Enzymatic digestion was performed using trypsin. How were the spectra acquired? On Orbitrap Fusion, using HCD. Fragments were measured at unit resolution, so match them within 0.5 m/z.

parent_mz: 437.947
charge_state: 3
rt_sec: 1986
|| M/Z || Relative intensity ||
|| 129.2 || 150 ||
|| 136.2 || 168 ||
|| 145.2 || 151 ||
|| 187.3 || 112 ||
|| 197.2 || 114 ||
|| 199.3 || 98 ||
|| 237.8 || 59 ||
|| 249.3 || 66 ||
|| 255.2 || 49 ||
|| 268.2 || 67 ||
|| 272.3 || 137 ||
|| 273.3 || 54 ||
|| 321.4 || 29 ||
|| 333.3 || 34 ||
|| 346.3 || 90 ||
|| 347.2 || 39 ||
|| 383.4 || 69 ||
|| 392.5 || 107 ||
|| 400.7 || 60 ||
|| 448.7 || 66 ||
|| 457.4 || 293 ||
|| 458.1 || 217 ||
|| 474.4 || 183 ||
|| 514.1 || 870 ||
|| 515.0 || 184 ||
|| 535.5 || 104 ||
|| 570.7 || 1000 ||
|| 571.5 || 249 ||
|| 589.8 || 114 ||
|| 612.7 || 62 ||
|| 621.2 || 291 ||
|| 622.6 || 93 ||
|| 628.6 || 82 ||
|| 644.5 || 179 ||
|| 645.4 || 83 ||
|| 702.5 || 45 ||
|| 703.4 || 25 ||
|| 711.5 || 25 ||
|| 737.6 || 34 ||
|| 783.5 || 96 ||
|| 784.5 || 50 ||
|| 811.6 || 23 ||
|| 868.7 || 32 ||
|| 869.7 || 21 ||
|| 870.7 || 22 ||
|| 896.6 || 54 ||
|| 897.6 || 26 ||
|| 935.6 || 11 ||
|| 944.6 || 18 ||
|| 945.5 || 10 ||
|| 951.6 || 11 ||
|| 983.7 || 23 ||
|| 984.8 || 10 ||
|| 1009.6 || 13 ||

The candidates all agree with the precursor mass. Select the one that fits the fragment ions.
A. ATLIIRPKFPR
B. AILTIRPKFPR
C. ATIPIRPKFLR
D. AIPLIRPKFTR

Option A: ATLIIRPKFPR.

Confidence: 0.99
Marked peaks: 145.2: a2, 255.2: y2-NH3, 268.2: b3-H2O, 272.3: y2, 383.4: b7++, 400.7: y6++, 457.4: y7++, 514.1: y8++, 570.7: y9++, 621.2: y10++, 644.5: y5, 645.4: y5 iso1, 783.5: y6-NH3, 784.5: y6-NH3 iso1, 896.6: y7-NH3, 897.6: y7-NH3 iso1